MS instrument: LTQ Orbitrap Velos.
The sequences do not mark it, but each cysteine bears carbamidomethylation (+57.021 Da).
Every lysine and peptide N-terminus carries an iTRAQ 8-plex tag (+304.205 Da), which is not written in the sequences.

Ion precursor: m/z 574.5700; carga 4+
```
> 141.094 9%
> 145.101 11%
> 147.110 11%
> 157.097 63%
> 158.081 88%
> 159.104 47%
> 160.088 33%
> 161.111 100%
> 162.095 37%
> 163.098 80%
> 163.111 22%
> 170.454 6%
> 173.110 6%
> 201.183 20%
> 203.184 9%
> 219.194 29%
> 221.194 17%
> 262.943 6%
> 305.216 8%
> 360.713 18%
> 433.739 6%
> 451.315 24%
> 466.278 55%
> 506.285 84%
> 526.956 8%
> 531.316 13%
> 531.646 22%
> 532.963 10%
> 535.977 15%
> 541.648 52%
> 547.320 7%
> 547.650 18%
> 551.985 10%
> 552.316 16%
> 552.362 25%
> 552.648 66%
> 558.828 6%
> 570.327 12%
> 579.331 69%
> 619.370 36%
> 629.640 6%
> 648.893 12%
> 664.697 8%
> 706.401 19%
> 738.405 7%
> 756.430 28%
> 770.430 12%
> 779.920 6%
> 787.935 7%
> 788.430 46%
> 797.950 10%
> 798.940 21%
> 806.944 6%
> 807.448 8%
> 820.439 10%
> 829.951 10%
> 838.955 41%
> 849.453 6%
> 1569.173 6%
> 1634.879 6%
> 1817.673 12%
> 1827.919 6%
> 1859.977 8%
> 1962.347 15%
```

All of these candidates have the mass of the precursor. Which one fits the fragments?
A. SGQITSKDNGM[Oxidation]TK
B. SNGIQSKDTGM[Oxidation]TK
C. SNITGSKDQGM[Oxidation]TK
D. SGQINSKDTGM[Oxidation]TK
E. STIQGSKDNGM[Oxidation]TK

Final answer: C, SNITGSKDQGM[Oxidation]TK.

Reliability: 99%
Annotated peaks: 451.315: y1 | 552.362: y2 | 788.430: y9²⁺ | 838.955: y10²⁺ | 506.285: b2 | 619.370: b3 | 648.893: b7²⁺ | 706.401: b8²⁺ | 770.430: b9²⁺ | 798.940: b10²⁺ | 738.405: y4-H2O | 433.739: y5-H2O²⁺ | 756.430: y9-CH4SO²⁺ | 779.920: y9-NH3²⁺ | 829.951: y10-H2O²⁺ | 1827.919: b12-NH3 | 305.216: cleaved tag